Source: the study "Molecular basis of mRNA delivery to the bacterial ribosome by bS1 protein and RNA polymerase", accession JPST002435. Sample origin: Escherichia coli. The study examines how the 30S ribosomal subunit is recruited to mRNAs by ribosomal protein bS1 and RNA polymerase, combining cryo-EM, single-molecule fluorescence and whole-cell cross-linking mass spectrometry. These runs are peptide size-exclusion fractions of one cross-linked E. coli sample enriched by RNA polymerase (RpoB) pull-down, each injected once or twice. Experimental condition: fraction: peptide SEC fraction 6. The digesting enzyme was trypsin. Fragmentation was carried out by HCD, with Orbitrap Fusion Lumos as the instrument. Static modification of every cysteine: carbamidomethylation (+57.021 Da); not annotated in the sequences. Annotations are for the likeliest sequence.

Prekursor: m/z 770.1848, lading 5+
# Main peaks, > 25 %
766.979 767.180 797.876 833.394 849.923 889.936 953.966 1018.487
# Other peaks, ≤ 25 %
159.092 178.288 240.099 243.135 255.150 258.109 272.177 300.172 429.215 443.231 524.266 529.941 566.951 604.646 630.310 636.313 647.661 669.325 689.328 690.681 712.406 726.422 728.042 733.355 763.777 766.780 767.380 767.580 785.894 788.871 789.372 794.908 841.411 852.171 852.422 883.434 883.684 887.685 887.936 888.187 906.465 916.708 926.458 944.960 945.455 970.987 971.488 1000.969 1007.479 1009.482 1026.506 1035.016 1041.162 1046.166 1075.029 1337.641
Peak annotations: no assignments
Possible peptides: unknown
Observed mass: 3845.888 Da